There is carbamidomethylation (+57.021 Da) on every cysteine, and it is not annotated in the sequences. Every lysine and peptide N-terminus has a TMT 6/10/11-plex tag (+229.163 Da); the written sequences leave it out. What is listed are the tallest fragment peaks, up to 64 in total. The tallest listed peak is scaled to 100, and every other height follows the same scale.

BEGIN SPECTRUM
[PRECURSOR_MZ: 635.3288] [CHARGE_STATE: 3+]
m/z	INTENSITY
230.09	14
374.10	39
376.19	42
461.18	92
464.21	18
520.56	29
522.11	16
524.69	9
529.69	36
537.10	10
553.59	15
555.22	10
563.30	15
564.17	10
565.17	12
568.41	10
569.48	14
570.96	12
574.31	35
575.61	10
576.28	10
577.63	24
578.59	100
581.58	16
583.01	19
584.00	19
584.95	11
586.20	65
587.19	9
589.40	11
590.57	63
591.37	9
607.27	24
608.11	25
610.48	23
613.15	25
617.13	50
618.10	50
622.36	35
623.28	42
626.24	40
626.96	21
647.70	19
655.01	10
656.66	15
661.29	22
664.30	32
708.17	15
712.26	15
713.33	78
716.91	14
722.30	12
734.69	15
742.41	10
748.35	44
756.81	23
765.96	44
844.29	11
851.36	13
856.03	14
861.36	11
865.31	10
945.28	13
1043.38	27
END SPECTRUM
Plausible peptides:
1. LFSS[Phospho]LGELSSISAQR (0.75)
2. LFS[Phospho]SLGELSSISAQR (0.20)
Source protein: SH3 and multiple ankyrin repeat domains protein 3 (SHANK3, Q9BYB0)
Protein's organism: Homo sapiens
Neutral mass: 1902.965 Da
Assignments (top candidate): 374.10 -> y3+, 461.18 -> y4+, 524.69 -> y10++, 529.69 -> b8-H3PO4++, 574.31 -> y5+, 578.59 -> b8++, 617.13 -> b10-H3PO4++, 622.36 -> b9++, 661.29 -> y6+, 664.30 -> y12++, 713.33 -> b11-H2O++, 716.91 -> b12-H3PO4++, 722.30 -> b11++, 748.35 -> y7+, 756.81 -> b12-H2O++, 765.96 -> b12++, 861.36 -> y8+, 865.31 -> b14++, 1043.38 -> b7+

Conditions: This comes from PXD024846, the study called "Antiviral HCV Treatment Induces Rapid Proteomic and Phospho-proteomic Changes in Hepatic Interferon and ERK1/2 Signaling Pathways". Sample source (organism): Homo sapiens. Sample details: material: liver biopsy; clinical group: chronic hepatitis C virus infection; treatment: before and after direct-acting antiviral therapy mixed in TMT plex. Acquired on Orbitrap Fusion. The fragment scans are low resolution (about ±0.5 m/z).